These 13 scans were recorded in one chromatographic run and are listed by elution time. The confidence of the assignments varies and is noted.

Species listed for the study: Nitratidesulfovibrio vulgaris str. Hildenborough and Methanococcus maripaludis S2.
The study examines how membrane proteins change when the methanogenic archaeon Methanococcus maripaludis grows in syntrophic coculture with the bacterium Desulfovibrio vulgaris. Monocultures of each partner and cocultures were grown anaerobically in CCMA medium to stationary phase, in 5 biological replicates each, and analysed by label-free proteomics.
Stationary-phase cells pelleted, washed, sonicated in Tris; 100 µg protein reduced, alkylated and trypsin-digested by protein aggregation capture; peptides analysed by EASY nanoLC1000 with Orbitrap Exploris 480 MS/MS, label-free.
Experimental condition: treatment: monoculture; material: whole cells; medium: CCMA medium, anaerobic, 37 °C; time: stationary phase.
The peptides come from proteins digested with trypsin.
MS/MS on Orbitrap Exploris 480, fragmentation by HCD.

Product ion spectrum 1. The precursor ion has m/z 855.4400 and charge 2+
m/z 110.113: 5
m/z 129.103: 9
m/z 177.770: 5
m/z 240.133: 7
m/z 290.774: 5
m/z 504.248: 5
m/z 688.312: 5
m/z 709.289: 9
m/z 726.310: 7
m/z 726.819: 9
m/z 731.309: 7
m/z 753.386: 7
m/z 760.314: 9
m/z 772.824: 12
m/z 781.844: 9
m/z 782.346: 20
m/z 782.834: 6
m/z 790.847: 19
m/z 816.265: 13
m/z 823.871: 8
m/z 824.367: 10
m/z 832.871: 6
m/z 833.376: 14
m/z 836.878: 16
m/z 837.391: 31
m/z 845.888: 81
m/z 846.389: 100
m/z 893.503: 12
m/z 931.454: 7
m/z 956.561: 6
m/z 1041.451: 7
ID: no reliable match
Observed mass: 1708.865 Da

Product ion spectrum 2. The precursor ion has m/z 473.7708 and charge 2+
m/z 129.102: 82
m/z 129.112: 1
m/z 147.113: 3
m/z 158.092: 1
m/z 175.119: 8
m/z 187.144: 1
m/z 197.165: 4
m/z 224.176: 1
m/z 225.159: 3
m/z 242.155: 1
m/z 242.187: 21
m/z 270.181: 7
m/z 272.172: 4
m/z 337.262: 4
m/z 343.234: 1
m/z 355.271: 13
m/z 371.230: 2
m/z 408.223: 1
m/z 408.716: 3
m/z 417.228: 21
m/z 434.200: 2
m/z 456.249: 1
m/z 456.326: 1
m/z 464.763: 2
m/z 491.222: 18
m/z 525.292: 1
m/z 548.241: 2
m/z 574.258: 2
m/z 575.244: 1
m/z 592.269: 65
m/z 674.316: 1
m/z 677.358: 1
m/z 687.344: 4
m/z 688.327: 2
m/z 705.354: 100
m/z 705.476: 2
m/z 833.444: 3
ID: LKITGGSDR, probability 99%
Chemical formula: C39H71N13O14
Monoisotopic mass: 945.5243 Da
Observed mass: 945.527 Da
Order not shown by the fragments: G6-D8
Annotation: 158.092 -> y1-NH3; 175.119 -> y1; 224.176 -> b2-H2O; 225.159 -> b2-NH3; 242.187 -> b2; 337.262 -> b3-H2O; 343.234 -> internal KIT; 355.271 -> b3; 408.223 -> y8-H2O^2+; 408.716 -> y8-NH3^2+; 417.228 -> y8^2+; 434.200 -> y4; 464.763 -> prec-H2O^2+; 491.222 -> y5; 574.258 -> y6-H2O; 575.244 -> y6-NH3; 592.269 -> y6; 687.344 -> y7-H2O; 688.327 -> y7-NH3; 705.354 -> y7; 833.444 -> y8

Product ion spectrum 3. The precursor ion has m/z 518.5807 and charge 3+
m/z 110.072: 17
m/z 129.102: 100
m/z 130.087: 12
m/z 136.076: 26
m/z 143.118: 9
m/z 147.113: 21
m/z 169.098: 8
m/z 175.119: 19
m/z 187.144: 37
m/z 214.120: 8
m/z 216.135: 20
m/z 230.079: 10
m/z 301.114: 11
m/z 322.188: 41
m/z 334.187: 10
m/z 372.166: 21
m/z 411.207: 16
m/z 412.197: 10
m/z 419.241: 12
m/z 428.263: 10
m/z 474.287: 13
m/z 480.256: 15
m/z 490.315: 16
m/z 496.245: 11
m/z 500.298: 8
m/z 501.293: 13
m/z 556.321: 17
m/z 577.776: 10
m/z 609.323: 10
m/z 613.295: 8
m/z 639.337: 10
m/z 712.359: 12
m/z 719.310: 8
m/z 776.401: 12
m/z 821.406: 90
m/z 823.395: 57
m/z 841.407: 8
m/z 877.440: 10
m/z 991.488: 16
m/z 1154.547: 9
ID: VNDAYNTHSEYLK, probability 90%; or VNDAYSQHSEYLK, probability 10%
Another sequence also explains some of the peaks.
Chemical formula: C68H100N18O24
Monoisotopic mass: 1552.7158 Da
Observed mass: 1552.720 Da
Order not shown by the fragments: V1-N2, S9-L12
Annotation, assuming the first: 110.072 -> imm(H); 129.102 -> y1-H2O; 130.087 -> y1-NH3; 136.076 -> imm(Y); 147.113 -> y1; 214.120 -> b2; 301.114 -> internal NDA; 496.245 -> y8^2+; 577.776 -> y9^2+; 613.295 -> y10^2+; 639.337 -> y5; 719.310 -> y12-NH3^2+; 776.401 -> y6; 877.440 -> y7; 991.488 -> y8; 1154.547 -> y9

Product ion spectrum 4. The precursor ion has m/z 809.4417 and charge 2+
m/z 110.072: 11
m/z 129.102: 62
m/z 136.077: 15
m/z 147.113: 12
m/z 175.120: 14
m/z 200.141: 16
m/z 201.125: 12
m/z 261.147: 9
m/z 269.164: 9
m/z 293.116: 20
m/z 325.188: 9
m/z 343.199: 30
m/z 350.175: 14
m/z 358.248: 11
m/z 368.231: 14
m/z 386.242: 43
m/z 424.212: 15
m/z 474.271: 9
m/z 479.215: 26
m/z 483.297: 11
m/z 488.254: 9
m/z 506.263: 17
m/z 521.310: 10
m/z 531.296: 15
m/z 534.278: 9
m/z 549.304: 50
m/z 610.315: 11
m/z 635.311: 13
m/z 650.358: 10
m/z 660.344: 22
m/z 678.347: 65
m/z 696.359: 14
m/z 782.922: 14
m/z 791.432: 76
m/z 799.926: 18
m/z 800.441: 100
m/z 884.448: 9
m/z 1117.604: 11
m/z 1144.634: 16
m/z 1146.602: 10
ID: unknown
Observed mass: 1616.869 Da

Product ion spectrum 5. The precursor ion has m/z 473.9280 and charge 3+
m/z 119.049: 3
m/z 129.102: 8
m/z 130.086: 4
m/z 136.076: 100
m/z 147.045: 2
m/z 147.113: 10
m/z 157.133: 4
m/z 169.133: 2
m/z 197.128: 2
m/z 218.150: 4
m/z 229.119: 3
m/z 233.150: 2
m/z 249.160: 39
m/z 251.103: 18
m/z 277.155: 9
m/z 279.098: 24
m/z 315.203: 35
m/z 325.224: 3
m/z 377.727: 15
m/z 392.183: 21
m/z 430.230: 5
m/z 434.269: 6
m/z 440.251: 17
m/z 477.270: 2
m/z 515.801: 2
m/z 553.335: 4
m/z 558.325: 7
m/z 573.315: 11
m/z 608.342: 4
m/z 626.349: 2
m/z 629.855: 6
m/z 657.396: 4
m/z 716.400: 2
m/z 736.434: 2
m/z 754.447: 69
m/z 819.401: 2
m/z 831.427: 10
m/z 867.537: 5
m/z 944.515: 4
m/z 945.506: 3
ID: unidentified
Observed mass: 1418.762 Da
A peptide near this m/z would explain some peaks: YLDYLPVKDPAK [z=3] - 147.113 -> y1; 218.150 -> y2; 277.155 -> b2; 315.203 -> y3; 392.183 -> b3; 430.230 -> y4; 558.325 -> y5; 657.396 -> y6; 754.447 -> y7

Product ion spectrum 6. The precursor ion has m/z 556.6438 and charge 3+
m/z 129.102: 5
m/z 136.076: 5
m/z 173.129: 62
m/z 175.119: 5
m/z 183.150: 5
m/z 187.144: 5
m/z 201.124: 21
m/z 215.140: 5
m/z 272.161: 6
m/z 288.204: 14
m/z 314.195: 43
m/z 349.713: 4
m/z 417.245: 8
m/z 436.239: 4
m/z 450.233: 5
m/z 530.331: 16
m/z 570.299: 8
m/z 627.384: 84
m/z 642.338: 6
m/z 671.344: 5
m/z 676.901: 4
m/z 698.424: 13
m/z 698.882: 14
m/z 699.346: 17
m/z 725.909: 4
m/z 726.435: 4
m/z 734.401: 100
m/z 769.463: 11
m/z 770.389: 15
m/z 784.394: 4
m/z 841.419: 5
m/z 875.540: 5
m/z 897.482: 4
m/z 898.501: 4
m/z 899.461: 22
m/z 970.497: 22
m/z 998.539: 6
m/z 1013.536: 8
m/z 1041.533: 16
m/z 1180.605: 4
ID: none found
Observed mass: 1666.910 Da

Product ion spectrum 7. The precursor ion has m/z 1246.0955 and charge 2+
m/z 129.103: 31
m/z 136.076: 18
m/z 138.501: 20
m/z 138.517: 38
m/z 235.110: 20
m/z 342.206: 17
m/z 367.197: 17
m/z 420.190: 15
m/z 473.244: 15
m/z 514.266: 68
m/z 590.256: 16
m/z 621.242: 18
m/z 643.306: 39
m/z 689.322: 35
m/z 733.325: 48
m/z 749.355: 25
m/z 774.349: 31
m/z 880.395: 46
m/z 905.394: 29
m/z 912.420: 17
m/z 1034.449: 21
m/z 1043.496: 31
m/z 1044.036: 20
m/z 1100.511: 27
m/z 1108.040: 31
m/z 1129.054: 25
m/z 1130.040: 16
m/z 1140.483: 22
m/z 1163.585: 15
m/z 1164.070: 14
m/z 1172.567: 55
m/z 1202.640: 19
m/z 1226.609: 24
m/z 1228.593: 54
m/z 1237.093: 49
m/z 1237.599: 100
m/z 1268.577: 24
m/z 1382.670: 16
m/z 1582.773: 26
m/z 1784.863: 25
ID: unidentified
Observed mass: 2490.176 Da

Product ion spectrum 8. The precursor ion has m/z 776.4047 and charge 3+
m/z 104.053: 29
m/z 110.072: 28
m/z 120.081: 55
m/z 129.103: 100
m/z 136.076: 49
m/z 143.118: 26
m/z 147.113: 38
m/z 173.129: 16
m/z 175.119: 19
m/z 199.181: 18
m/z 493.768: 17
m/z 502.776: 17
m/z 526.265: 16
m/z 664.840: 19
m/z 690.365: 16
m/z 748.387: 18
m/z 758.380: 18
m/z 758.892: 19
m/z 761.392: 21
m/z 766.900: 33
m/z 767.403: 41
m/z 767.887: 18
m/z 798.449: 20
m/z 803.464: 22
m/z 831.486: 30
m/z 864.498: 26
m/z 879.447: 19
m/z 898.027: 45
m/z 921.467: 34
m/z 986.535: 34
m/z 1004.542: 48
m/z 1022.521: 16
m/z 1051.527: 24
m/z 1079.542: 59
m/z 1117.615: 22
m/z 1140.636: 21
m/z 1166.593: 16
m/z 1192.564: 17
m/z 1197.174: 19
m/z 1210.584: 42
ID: KVYIADLNSIMGTGDNFEIVK, probability 90%
Chemical formula: C104H167N25O33S
Monoisotopic mass: 2326.1879 Da
Observed mass: 2326.192 Da
Order not shown by the fragments: K1-L7, N8-S9, G14-V20
Annotation: 104.053 -> imm(M); 120.081 -> imm(F); 129.103 -> y1-H2O; 136.076 -> imm(Y); 147.113 -> y1; 493.768 -> b9-H2O^2+; 502.776 -> b9^2+; 803.464 -> b7; 921.467 -> y8; 986.535 -> b9-H2O; 1004.542 -> b9; 1022.521 -> y9; 1079.542 -> y10; 1117.615 -> b10; 1192.564 -> y11-H2O; 1210.584 -> y11

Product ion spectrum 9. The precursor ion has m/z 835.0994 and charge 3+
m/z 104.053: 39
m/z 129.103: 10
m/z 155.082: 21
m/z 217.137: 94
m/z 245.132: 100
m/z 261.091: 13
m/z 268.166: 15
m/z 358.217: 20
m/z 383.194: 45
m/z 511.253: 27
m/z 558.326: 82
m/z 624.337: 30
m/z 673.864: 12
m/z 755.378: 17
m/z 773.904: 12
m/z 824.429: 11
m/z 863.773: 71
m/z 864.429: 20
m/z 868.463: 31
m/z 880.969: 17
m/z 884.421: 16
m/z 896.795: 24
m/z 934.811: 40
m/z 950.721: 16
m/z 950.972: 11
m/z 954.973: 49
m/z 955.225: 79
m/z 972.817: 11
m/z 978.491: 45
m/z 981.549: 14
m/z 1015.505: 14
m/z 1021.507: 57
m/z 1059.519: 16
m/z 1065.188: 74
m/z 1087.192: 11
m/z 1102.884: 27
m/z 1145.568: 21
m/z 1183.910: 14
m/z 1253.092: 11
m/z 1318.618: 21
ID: no confident match
Observed mass: 2502.276 Da

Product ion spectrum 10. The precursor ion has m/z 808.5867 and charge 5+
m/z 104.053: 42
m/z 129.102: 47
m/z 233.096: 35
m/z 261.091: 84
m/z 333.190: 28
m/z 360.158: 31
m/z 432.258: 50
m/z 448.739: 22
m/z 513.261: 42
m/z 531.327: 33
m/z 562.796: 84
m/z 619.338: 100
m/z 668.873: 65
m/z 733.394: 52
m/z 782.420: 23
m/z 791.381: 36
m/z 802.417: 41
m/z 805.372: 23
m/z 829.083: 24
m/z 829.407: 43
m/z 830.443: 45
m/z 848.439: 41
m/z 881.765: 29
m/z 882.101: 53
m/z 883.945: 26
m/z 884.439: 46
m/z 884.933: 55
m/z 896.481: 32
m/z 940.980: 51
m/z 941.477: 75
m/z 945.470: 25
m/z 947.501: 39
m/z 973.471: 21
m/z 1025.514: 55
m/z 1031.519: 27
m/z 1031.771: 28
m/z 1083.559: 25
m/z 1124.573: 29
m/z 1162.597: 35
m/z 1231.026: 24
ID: unidentified
Observed mass: 4037.897 Da

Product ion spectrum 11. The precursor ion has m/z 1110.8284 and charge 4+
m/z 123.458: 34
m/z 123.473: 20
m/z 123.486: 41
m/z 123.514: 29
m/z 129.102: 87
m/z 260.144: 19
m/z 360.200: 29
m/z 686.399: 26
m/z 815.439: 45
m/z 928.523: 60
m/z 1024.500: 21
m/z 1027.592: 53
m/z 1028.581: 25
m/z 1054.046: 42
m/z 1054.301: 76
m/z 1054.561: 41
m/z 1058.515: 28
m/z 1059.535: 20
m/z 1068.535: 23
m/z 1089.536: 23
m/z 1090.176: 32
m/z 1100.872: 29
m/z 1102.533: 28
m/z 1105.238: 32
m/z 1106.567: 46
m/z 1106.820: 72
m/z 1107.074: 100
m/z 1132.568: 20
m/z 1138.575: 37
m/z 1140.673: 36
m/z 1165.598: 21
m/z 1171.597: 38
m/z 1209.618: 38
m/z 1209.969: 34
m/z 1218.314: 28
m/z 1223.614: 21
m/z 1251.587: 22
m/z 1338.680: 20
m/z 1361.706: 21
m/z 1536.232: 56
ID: no reliable match
Observed mass: 4439.284 Da

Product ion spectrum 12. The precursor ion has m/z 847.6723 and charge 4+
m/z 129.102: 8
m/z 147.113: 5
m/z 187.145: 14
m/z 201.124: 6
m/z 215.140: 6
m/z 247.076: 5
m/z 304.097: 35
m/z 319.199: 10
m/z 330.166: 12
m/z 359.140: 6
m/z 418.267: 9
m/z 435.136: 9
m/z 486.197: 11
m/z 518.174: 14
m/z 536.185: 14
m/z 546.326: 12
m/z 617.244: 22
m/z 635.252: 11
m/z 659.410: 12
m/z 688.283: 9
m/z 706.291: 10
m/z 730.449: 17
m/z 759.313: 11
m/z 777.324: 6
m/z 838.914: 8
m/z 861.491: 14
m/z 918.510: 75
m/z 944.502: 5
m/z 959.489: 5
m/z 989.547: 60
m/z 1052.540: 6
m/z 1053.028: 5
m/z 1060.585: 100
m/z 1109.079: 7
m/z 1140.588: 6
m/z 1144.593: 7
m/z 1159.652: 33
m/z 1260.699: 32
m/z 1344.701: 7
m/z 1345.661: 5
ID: unassigned
Observed mass: 3386.660 Da
A peptide near this m/z would explain some peaks: DMGMTVAAGMAIQVTAK [z=2] - 147.113 -> y1; 247.076 -> b2; 304.097 -> b3; 319.199 -> y3; 418.267 -> y4; 435.136 -> b4; 536.185 -> b5; 546.326 -> y5; 635.252 -> b6; 659.410 -> y6; 706.291 -> b7; 730.449 -> y7; 777.324 -> b8; 861.491 -> y8; 918.510 -> y9; 989.547 -> y10; 1060.585 -> y11; 1159.652 -> y12; 1260.699 -> y13

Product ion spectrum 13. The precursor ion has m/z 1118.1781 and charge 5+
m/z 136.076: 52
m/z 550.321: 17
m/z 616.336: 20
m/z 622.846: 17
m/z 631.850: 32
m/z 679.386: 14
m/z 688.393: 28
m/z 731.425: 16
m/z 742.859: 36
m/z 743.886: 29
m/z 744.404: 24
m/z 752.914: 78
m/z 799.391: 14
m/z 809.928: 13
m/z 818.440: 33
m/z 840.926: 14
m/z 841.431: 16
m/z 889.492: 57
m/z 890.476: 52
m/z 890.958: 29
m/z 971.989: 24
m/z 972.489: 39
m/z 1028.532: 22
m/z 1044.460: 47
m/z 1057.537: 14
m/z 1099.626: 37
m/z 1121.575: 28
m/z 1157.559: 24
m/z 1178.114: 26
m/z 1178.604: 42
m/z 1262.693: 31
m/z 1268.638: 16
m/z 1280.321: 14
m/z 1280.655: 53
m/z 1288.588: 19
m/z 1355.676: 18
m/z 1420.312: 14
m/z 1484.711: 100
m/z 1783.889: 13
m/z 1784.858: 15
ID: unidentified
Observed mass: 5585.854 Da